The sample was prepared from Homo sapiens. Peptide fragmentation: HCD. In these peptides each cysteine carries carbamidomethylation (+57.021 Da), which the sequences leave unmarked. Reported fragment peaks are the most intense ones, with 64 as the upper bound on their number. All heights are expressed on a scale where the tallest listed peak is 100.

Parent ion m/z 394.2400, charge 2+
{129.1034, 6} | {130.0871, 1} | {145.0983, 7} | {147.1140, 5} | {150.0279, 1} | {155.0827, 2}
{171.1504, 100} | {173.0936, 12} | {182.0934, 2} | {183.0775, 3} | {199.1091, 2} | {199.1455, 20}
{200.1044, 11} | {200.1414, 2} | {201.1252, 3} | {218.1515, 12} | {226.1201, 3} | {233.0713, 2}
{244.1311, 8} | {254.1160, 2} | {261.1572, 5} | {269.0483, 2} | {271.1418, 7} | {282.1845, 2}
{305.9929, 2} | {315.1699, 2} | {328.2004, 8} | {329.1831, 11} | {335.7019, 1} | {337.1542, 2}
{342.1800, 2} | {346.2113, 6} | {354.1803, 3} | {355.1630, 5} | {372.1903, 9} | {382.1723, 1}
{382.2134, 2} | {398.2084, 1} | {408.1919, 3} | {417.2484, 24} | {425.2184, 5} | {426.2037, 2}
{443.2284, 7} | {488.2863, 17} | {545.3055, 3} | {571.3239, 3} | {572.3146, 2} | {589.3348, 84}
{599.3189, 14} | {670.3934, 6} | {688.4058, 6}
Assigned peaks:
147.1140	y1
218.1515	y2
346.2113	y3
417.2484	y4
488.2863	y5
589.3348	y6
688.4058	y7
199.1455	b2
129.1034	y1-H2O
130.0871	y1-NH3
200.1414	y2-H2O
201.1252	y2-NH3
328.2004	y3-H2O
329.1831	y3-NH3
571.3239	y6-H2O
670.3934	y7-H2O
335.7019	y7-H2O²⁺
282.1845	b3-H2O
171.1504	a2
145.0983	internal-TA-CO
155.0827	internal-TA-H2O
173.0936	internal-TA
200.1044	internal-AQ
226.1201	internal-TAA-H2O
244.1311	internal-TAA
271.1418	internal-AAQ
342.1800	internal-AAQA
372.1903	internal-TAAQ
Possible peptides:
1) VVTAAQAK [99%]
Mods: none | Elemental formula: C34H62N10O11 | Monoisotopic mass: 786.4600 Da | Precursor error: +7.0 ppm | Bonds covered: 7 of 7 | Precursor neutral mass: 786.465 Da | Residues the ladder does not order: none